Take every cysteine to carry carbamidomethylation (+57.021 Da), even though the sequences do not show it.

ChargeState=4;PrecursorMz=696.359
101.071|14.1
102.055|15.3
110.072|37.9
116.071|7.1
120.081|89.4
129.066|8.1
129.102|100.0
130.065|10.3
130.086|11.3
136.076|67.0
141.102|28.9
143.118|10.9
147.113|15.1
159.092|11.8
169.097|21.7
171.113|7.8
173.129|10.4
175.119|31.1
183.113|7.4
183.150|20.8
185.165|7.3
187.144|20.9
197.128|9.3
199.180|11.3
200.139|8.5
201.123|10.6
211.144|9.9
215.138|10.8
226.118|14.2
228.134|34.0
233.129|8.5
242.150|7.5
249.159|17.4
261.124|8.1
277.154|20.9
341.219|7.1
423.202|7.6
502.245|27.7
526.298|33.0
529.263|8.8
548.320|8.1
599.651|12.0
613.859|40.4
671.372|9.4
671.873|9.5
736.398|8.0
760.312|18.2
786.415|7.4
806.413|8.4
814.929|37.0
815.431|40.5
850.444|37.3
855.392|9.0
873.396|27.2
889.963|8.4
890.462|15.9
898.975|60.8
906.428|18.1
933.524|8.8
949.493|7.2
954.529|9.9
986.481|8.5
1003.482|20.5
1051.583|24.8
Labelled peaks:
101.071  imm Q
102.055  imm E
110.072  imm H
136.076  imm Y
175.119  y(1)
226.118  internal PAG
599.651  y(15)³⁺
613.859  y(9)²⁺
671.372  y(10)²⁺
671.873  y(10)²⁺ M+1
760.312  b(8)
786.415  y(12)²⁺
806.413  y(13)-NH3²⁺
814.929  y(13)²⁺
815.431  y(13)²⁺ M+1
850.444  y(14)²⁺
855.392  b(9)-H2O
873.396  b(9)
889.963  y(15)-H2O²⁺
890.462  y(15)-NH3²⁺
898.975  y(15)²⁺
986.481  b(10)
Call: ADASKGDDLLPAGTEDYIHIRIQQR, probability 90%
PTMs: none
Elemental formula: C119H192N36O41
From protein: Eukaryotic translation initiation factor 1 (EIF1, P41567)
Order not fixed by the main ion series: A1-D8, T14-E15, Y17-Q24

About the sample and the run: Species of origin: Homo sapiens. Recorded for this sample: material: peripheral blood mononuclear cells; treatment: inflammatory stimulation; extract: nuclear proteins; method: Q Exactive LC-MS/MS. Tandem mass spectra were obtained by HCD.